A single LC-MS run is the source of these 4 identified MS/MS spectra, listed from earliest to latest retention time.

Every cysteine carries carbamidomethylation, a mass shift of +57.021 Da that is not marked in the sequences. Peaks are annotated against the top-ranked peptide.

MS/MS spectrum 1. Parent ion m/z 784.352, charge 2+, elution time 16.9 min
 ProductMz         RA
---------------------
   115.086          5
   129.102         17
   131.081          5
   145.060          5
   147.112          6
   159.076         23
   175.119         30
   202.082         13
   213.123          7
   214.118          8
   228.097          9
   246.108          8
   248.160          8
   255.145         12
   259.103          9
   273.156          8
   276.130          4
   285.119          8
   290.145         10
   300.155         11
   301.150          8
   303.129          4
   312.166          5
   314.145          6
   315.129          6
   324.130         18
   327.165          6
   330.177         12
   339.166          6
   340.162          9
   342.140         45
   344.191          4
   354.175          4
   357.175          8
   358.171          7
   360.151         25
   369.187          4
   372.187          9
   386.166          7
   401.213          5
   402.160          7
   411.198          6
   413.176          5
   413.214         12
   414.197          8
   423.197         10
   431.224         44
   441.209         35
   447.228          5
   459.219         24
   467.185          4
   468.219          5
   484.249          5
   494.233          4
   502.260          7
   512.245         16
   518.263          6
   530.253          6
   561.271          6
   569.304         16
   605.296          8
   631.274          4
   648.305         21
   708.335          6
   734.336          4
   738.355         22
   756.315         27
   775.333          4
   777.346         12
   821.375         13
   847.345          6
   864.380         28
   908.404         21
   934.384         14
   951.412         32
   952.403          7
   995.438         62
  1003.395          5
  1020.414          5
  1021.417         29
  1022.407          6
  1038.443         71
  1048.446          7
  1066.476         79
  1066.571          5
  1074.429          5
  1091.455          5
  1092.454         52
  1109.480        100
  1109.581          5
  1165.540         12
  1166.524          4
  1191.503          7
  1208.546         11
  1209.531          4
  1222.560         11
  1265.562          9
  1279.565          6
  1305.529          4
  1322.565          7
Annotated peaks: 175.119 [y1+ +R] | 290.145 [y2+ +D] | 447.228 [y3+ +R[Deamidated]] | 561.271 [y4+ +N] | 648.305 [y5+ +S] | 777.346 [y6+ +E] | 864.380 [y7+ +S] | 951.412 [y8+ +S] | 1038.443 [y9+ +S] | 1109.480 [y10+ +A] | 1208.546 [y11+ +V] | 1265.562 [y12+ +G] | 159.076 [b2+ +TG] | 246.108 [b3+ +S] | 303.129 [b4+ +G] | 360.151 [b5+ +G] | 459.219 [b6+ +V] | 530.253 [b7+ +A] | 631.274 [y5-NH3+] | 847.345 [y7-NH3+] | 934.384 [y8-NH3+] | 1021.417 [y9-NH3+] | 1092.454 [y10-NH3+] | 228.097 [b3-H2O+] | 285.119 [b4-H2O+] | 342.140 [b5-H2O+] | 441.209 [b6-H2O+] | 512.245 [b7-H2O+] | 131.081 [a2+] | 431.224 [a6+] | 502.260 [a7+] | 145.060 [internal GS] | 202.082 [internal SN] | 214.118 [internal GGV] | 259.103 [internal GSGG] | 301.150 [internal SGGV]
What it could be:
  TGSGGVASSSESNR[Deamidated]DR: high

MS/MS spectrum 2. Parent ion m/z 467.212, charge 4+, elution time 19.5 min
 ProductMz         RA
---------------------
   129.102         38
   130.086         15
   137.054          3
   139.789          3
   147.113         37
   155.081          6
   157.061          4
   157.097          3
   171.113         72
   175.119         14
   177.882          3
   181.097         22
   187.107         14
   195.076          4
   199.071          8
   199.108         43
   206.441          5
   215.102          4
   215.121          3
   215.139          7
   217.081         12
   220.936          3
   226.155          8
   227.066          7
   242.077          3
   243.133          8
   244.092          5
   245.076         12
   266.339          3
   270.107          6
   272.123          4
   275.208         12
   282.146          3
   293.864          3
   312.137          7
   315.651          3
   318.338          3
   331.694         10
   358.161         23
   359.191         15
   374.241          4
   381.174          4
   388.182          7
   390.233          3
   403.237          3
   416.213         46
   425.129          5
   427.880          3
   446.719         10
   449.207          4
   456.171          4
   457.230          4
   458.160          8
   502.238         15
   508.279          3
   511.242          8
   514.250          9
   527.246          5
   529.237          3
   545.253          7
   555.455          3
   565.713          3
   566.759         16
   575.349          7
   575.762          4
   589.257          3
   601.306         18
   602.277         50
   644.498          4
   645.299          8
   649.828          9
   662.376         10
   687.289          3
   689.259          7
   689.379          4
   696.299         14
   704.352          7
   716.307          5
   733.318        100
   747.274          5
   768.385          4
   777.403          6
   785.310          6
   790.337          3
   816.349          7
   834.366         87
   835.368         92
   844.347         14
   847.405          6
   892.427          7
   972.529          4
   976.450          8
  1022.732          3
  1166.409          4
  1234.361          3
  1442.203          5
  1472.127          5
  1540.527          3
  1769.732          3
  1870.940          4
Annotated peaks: 147.113 [y1+ +K] | 359.191 [y3+ +PD] | 416.213 [y4+ +G] | 545.253 [y5+ +E] | 602.277 [y6+ +G] | 733.318 [y7+ +M] | 834.366 [y8+ +T] | 157.097 [b1+ +[Carbamyl]-L] | 272.123 [b2+ +D] | 130.086 [y1-NH3+] | 527.246 [y5-H2O+] | 358.161 [y7-H2O++] | 816.349 [y8-H2O+] | 129.102 [a1+] | 244.092 [internal GEG] | 270.107 [internal GPD] | 835.368 [y8+ isotope]
What it could be:
  [Carbamyl]-LDAYKADDPTMGEGPDK: high
Probably co-isolated: IEDVGSDEEDDSGKDKK [z=4] - 243.133 [b2+] | 275.208 [y2+] | 390.233 [y3+] | 457.230 [b4+] | 514.250 [b5+] | 575.349 [y5+] | 716.307 [b7+]

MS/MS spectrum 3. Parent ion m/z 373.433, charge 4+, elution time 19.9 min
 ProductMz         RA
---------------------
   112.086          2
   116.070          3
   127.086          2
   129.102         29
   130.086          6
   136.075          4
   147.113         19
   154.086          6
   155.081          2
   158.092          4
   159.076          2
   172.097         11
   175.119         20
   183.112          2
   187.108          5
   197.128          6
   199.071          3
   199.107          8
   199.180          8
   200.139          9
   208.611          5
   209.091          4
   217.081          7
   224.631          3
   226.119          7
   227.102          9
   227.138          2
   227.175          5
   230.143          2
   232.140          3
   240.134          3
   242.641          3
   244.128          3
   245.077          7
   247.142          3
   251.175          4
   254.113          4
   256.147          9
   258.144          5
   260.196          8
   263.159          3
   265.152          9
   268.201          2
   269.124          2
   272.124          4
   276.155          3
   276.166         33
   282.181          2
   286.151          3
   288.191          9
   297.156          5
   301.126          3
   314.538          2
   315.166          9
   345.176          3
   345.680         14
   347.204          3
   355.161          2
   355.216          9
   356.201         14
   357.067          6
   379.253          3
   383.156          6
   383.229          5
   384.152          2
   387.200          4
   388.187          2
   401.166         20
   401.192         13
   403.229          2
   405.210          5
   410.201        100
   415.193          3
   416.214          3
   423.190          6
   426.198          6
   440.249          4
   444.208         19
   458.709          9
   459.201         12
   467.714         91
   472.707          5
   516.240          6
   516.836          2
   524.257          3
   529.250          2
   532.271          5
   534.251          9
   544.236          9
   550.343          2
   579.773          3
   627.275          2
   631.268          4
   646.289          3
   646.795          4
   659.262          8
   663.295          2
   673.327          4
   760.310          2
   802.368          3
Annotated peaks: 175.119 [y1+ +R] | 276.166 [y2+ +T] | 405.210 [y3+ +E] | 534.251 [y4+ +E] | 345.680 [y5++ +R] | 410.201 [y6++ +E] | 467.714 [y7++ +N[Deamidated]] | 524.257 [y8++ +L] | 646.289 [y10++ +DE] | 200.139 [b2+ +AK] | 315.166 [b3+ +D] | 444.208 [b4+ +E] | 158.092 [y1-NH3+] | 387.200 [y3-H2O+] | 516.240 [y4-H2O+] | 673.327 [y5-NH3+] | 802.368 [y6-NH3+] | 458.709 [y7-H2O++] | 459.201 [y7-NH3++] | 579.773 [y9-H2O++] | 183.112 [b2-NH3+] | 297.156 [b3-H2O+] | 426.198 [b4-H2O+] | 416.214 [a4+] | 217.081 [internal DE-CO] | 244.128 [internal KD] | 245.077 [internal DE] | 286.151 [internal ER] | 415.193 [internal ERE] | 544.236 [internal EREE] | 112.086 [imm(R-NH3)] | 646.795 [y10++ isotope]
What it could be:
  AKDELN[Deamidated]EREETR: high

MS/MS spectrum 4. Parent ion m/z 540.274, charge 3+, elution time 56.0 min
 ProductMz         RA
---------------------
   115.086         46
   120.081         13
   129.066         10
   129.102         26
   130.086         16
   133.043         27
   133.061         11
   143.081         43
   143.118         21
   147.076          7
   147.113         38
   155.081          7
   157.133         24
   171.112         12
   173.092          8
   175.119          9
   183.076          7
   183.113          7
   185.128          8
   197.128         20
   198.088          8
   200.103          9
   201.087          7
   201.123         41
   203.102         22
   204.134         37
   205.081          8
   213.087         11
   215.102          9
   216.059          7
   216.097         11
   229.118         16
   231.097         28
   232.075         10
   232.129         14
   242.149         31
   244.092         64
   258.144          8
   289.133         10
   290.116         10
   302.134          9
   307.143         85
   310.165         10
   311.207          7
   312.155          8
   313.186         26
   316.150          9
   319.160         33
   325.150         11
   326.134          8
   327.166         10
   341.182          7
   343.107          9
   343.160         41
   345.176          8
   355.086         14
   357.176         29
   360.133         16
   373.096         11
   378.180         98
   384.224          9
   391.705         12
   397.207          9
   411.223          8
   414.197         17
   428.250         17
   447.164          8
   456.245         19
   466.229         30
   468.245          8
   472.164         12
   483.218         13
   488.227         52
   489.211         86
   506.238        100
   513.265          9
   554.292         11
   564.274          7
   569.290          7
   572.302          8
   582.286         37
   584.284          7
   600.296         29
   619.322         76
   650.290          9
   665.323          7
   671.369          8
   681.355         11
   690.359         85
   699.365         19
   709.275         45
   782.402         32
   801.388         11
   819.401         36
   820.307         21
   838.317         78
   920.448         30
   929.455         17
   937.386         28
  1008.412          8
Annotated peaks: 147.113 [y1+ +K] | 307.143 [y2+ +C] | 378.180 [y3+ +A] | 506.238 [y4+ +Q] | 619.322 [y5+ +I] | 310.165 [y5++] | 690.359 [y6+ +A] | 819.401 [y7+ +E] | 920.448 [y8+ +T] | 582.286 [y11++ +GSV] | 215.102 [b2+ +VN[Deamidated]] | 343.160 [b3+ +Q] | 456.245 [b4+ +I] | 513.265 [b5+ +G] | 600.296 [b6+ +S] | 699.365 [b7+ +V] | 929.455 [b9+ +TE] | 129.102 [y1-H2O+] | 130.086 [y1-NH3+] | 289.133 [y2-H2O+] | 290.116 [y2-NH3+] | 488.227 [y4-H2O+] | 489.211 [y4-NH3+] | 801.388 [y7-H2O+] | 325.150 [b3-H2O+] | 326.134 [b3-NH3+] | 681.355 [b7-H2O+] | 782.402 [b8-H2O+] | 428.250 [a4+] | 572.302 [a6+] | 671.369 [a7+] | 143.118 [internal IG-CO] | 157.133 [internal AI-CO] | 171.112 [internal IG] | 173.092 [internal EA-CO] | 183.076 [internal EA-H2O] | 183.113 [internal VT-H2O] | 185.128 [internal AI] | 200.103 [internal QA] | 201.087 [internal EA] | 201.123 [internal VT] | 203.102 [internal TE-CO] | 213.087 [internal TE-H2O] | 216.097 [internal N[Deamidated]Q-CO] | 231.097 [internal TE] | 232.075 [internal AC] | 242.149 [internal QI] | 244.092 [internal N[Deamidated]Q] | 258.144 [internal IGS] | 302.134 [internal TEA] | 313.186 [internal AIQ] | 345.176 [internal GSVT] | 357.176 [internal N[Deamidated]QI] | 360.133 [internal QAC] | 384.224 [internal AIQA] | 414.197 [internal N[Deamidated]QIG] | 133.043 [imm(C(cam))]
What it could be:
  VN[Deamidated]QIGSVTEAIQACK: fairly high

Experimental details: Derived from Homo sapiens. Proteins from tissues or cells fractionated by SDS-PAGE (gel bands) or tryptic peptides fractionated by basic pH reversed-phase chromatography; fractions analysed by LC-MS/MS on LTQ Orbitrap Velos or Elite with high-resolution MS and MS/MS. Conditions of this sample: clinical group: histologically normal; time: adult; material: retina; extract: basic reversed-phase peptide fractionation; method: basic reversed-phase fractionation, LTQ Orbitrap Elite; fraction: 08. Digested with trypsin. Fragmentation: HCD.